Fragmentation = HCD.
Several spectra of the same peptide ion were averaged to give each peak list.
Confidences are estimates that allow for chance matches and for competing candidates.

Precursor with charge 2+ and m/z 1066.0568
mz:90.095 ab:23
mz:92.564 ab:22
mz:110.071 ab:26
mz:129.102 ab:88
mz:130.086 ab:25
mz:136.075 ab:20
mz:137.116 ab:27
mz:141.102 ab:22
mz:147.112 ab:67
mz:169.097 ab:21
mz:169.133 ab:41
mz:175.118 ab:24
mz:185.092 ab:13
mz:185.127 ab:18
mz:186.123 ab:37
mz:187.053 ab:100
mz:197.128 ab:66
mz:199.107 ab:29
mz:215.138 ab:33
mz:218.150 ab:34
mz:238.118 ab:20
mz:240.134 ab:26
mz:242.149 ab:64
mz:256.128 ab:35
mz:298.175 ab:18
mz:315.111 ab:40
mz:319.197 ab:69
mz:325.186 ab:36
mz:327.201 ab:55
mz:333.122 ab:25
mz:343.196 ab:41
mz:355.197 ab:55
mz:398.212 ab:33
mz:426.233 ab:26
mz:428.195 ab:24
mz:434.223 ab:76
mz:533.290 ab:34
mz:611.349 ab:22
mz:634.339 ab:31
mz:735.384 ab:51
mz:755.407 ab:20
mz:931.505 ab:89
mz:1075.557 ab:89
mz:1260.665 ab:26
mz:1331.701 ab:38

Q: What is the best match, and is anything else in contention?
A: GAITC(cam)PTGVAKGSPVTTVDTAK
Confidence: secure, 98%
Not ruled out: none

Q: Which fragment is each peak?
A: 129.102 (y1-18), 130.086 (y1-17), 147.112 (y1), 218.150 (y2), 238.118 (internal PTG-18), 242.149 (b3), 256.128 (internal PTG), 298.175 (internal PVT), 319.197 (y3), 325.186 (b4-18), 343.196 (b4), 355.197 (internal PTGV), 426.233 (internal PTGVA), 434.223 (y4), 533.290 (y5), 634.339 (y6), 735.384 (y7), 931.505 (y9), 1075.557 (y11)

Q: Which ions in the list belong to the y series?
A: y1, y2, y3, y4, y5, y6, y7, y9 and y11.